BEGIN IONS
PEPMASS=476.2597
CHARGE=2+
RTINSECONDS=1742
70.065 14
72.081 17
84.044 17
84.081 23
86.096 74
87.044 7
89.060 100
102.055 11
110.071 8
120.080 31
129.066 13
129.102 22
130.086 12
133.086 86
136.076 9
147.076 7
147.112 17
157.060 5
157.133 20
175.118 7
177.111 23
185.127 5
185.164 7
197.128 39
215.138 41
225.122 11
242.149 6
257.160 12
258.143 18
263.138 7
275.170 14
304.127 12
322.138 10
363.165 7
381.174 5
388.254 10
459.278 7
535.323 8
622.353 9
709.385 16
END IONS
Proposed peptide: ELSSFIQK
Chance of being right: 99%
Lower-ranked matches: none in contention
Mods: none
Calculated monoisotopic mass: 950.5073 Da
Precursor mass error: -2.6 ppm
Share of listed intensity explained: 48%
Organism: Bos taurus
Neutral mass: 950.505 Da
Matched peaks: E-H2O immonium = 84.04, K-NH3 immonium = 84.08, L/I immonium = 86.10, a1 = 102.06, F immonium = 120.08, y1-H2O = 129.10, y1-NH3 = 130.09, y1 = 147.11, a2 = 215.14, b2-H2O = 225.12, y2-H2O = 257.16, y2-NH3 = 258.14, y2 = 275.17, int SSF-H2O = 304.13, int SSF = 322.14, y3 = 388.25, y4 = 535.32, y5 = 622.35, y6 = 709.39

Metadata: The sample comes from Canis lupus familiaris. The sample: strain: MDCK; material: cells; genotype: FLAG-tagged ASK1 stable expression with tetracycline-inducible Scrib shRNA; extract: biotin switch, anti-FLAG immunoprecipitation of ASK1, trypsin digest. Protease: trypsin. MS used: Q Exactive.